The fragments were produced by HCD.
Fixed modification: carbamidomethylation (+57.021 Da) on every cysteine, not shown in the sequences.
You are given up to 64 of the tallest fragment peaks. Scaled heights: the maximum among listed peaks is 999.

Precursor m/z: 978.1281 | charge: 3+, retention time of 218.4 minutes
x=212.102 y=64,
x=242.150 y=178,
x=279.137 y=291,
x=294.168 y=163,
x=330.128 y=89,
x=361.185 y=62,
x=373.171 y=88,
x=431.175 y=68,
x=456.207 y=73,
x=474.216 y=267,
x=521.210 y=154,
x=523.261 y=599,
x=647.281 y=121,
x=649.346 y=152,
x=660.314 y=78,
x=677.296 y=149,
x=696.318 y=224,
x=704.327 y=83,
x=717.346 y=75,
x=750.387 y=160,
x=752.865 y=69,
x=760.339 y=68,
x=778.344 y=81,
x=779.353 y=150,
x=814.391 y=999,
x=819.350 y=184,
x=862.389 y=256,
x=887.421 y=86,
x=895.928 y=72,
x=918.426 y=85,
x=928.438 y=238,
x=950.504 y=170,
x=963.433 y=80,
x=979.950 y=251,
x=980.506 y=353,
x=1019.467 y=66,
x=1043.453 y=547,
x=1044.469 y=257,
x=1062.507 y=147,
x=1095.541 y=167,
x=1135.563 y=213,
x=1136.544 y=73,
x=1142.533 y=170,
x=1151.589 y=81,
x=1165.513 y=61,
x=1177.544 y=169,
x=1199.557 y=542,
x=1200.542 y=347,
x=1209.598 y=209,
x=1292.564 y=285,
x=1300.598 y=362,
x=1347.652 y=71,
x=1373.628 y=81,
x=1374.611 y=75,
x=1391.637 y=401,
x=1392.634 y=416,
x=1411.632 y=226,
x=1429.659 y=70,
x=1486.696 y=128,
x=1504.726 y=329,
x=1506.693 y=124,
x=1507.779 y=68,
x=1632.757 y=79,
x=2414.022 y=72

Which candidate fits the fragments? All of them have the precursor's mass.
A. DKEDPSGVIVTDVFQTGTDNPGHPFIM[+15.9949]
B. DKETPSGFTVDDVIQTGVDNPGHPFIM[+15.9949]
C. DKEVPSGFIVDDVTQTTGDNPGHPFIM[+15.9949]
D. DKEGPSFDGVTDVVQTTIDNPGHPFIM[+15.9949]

The answer is B. b and y ions with a match: 8 for A, 23 for B, 8 for C and 9 for D.

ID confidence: 99%
Fragment annotation:
y7	814.391
y4	523.261
y9	1043.453
y11	1199.557
b13 isotope	1392.634
b13	1391.637
y12	1300.598
b14	1504.726
y2	279.137
b12	1292.564
b4	474.216
b8	862.389
y8	928.438
y13-NH3	1411.632
b13 2+	696.318
internal IQ	242.150
y10	1142.533
b11	1177.544
y7-CH4SO	750.387
internal PGHPFI	649.346
b10	1062.507
b14-H2O	1486.696
internal VDD	330.128
b3	373.171
b17-NH3 2+	887.421
b13-H2O	1373.628
b9	963.433
b15	1632.757
y5	660.314
y6	717.346
b13-NH3	1374.611
b4-H2O	456.207
b17 2+	895.928
b14 2+	752.865
internal TVDD	431.175
internal NP	212.102